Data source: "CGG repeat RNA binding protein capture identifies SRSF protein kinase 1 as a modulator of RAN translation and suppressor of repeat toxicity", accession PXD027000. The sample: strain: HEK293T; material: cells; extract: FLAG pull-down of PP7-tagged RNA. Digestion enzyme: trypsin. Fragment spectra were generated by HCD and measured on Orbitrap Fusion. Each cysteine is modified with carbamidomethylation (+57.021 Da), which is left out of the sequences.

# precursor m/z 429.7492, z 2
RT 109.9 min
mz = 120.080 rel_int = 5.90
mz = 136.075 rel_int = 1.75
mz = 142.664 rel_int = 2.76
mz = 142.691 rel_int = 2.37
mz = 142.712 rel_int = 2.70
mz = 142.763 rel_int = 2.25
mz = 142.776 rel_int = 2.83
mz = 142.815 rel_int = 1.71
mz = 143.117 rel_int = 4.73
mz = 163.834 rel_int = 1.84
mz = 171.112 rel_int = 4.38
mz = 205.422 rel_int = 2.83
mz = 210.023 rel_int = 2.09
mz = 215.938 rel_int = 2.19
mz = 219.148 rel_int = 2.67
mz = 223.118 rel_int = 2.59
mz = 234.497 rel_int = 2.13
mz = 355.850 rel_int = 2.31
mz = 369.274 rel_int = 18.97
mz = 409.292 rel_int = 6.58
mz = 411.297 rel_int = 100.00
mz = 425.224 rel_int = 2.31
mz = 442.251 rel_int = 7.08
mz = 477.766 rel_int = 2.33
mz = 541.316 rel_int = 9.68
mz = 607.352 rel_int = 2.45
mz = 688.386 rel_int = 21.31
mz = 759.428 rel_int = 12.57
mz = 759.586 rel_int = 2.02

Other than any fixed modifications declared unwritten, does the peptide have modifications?
Yes, specifically a heavy SILAC label on R7.

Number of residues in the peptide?
A total of 7 residues.

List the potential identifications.
VAFVNFR[Label:13C(6)]
Estimated probability: 99%
Runners-up: none

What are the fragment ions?
442.25: y3
541.32: y4
688.39: y5
759.43: y6
171.11: b2
425.22: y3-NH3
143.12: a2
120.08: immonium F

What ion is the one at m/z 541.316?
m/z 541.316 represents y4, namely the last 4 residues (VNFR), charge 1+.

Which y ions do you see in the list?
y3, y4, y5 and y6.

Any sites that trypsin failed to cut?
No.